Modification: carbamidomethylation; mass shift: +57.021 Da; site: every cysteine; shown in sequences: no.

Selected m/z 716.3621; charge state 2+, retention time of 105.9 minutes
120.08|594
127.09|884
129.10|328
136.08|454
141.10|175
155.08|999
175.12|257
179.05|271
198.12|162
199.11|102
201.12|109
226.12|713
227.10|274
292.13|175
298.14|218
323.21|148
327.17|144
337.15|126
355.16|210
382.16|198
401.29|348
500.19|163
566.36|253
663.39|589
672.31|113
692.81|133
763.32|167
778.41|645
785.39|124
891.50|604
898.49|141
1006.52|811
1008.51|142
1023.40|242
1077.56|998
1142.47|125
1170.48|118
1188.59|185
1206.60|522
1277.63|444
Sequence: GPAEADIDFDIIR
ID confidence: 0.99
Elemental formula: C63H98N16O22
Mass error: +3.8 ppm
Share of listed intensity explained: 71%
Bond coverage: 9 of 12
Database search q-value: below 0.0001
Protein: Filamin-A (FLNA, P21333)
Position in protein: 816-828
Taxon: Homo sapiens
Order taken from the database: G1-P2, F9-D10
Fragment annotation:
* 155.08 = b2
* 1077.56 = y9
* 127.09 = a2
* 1006.52 = y8
* 226.12 = b3
* 778.41 = y6
* 891.50 = y7
* 120.08 = Imm-F
* 663.39 = y5
* 1206.60 = y10
* 1277.63 = y11
* 401.29 = y3
* 175.12 = y1
* 298.14 = internal-PAE
* 355.16 = b4
* 1188.59 = y10-H2O
* 198.12 = a3
* 327.17 = a4
* 337.15 = b4-H2O

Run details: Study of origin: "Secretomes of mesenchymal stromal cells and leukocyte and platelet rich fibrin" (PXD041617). Organism of origin: Homo sapiens. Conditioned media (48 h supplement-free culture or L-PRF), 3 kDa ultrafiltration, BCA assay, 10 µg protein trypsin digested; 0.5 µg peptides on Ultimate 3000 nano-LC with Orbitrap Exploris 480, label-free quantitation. Conditions of this sample: material: L-PRF conditioned medium; extract: conditioned medium, 3 kDa ultrafiltration. Protease for the digest: trypsin. Which fragmentation method? HCD.